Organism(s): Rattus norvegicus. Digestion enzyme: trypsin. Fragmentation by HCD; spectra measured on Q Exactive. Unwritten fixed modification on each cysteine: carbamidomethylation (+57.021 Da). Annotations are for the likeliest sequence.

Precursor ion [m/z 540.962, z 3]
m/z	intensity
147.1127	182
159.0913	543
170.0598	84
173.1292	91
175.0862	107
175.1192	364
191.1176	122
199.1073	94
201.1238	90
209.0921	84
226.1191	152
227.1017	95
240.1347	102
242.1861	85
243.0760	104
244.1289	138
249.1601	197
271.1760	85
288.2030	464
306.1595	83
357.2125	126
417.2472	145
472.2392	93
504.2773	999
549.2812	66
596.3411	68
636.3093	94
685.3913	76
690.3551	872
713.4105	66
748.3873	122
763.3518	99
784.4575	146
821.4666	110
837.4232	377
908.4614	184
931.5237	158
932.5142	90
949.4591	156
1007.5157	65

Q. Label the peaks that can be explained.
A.
175.1192,y1
288.2030,y2
417.2472,y3
504.2773,y4
690.3551,y5
837.4232,y6
908.4614,y7
242.1861,b2
357.2125,b3
713.4105,b6
784.4575,b7
931.5237,b8
271.1760,y2-NH3
244.1289,y4-NH3(2+)
596.3411,b5-H2O
472.2392,internal DKEV
159.0913,W immonium

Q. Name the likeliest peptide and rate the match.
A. LKDKEVAFWSELR
Assignment confidence: firm, 99%

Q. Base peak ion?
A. The peak at m/z 504.2773 belongs to y4, i.e. the last 4 residues (SELR), charge 1+.

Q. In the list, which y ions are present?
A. y1, y2, y3, y4, y5, y6 and y7.

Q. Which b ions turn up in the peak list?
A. b2, b3, b6, b7 and b8.

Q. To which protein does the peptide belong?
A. Carboxylesterase 1D (Ces1d, P16303), residues 537 to 549.